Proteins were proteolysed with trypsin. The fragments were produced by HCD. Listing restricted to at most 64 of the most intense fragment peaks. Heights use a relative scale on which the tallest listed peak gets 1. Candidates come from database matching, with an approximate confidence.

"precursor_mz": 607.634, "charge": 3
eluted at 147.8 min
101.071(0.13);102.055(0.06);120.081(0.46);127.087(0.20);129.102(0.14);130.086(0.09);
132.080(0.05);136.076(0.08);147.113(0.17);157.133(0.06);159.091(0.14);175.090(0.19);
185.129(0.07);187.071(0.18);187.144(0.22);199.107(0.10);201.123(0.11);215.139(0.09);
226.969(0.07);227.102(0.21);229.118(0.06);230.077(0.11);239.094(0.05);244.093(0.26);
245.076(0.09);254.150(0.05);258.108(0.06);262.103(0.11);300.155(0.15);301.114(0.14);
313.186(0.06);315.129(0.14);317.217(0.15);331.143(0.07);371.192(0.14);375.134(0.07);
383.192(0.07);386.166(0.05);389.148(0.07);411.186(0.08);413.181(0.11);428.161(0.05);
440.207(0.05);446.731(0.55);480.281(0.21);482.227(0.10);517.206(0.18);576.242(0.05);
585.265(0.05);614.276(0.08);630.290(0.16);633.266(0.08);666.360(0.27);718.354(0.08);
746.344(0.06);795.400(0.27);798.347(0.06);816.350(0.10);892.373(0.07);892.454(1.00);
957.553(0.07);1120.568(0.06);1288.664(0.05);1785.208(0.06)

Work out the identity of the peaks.
101.071: imm. Q | 102.055: imm. E | 129.102: y1-H2O | 130.086: y1-NH3 | 136.076: imm. Y | 147.113: y1 | 157.133: internal AL-CO | 159.091: imm. W | 175.090: a2 | 185.129: internal AL | 187.071: internal DA | 199.107: internal PE-CO | 201.123: internal DL-CO | 227.102: internal PE | 229.118: internal DL | 244.093: internal QD | 300.155: internal DAL | 315.129: internal QDA | 317.217: y3 | 331.143: b3 | 371.192: internal DALA | 375.134: internal MQD | 413.181: internal PEW | 428.161: b4-H2O | 446.731: y7 2+ | 480.281: y4 | 517.206: b5 | 576.242: internal PEWY | 630.290: b6 | 633.266: internal PEWYG | 666.360: y5 | 746.344: internal PEWYGI | 795.400: y6 | 798.347: b8-H2O | 816.350: b8 | 892.454: y7 | 1120.568: y9

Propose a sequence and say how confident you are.
AMQDALADLPEWYGIK [very strong, 99%]

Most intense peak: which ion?
m/z 892.454 is assigned as y7, that is, the last 7 residues (PEWYGIK), charge 1+.

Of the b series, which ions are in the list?
b3, b5, b6 and b8.

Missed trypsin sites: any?
The peptide contains none.